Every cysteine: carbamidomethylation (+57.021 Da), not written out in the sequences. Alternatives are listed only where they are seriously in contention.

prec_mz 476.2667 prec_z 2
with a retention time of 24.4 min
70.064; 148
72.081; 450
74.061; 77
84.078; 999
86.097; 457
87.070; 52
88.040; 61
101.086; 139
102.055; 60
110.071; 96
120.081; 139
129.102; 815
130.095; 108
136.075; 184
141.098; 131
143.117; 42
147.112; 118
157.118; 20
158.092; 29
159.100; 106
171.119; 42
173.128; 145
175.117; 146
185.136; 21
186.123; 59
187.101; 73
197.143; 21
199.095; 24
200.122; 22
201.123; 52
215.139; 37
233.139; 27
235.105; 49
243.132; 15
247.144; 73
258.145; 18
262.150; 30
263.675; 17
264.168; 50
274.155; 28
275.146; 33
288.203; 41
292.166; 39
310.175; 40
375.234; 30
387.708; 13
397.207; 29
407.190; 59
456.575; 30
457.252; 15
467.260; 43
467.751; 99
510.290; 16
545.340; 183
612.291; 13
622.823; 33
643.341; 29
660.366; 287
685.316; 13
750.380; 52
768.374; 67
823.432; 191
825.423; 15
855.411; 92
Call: KYDELKR
Confidence in the match: fairly high
Monoisotopic mass: 950.5185 Da | Bond coverage: 4 of 6 | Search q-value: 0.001 | Observed mass: 950.519 Da | Order taken from the database: E4-K6
Identified fragments: 86.097 is Imm-L/I | 88.040 is Imm-D | 102.055 is Imm-E | 136.075 is Imm-Y | 158.092 is y1-17 | 175.117 is y1 | 264.168 is a2 | 274.155 is b2-18 | 292.166 is b2 | 407.190 is b3 | 467.260 is precursor-18^2+ | 467.751 is precursor-17^2+ | 545.340 is y4 | 643.341 is y5-17 | 660.366 is y5 | 823.432 is y6

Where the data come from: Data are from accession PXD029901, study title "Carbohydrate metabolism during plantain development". The origin of the sample is Musa AAB Group. The sample: material: fruit pulp; extract: phenol extraction, ammonium acetate precipitation, tryptic digest. The digestion used trypsin. The instrument was Q Exactive.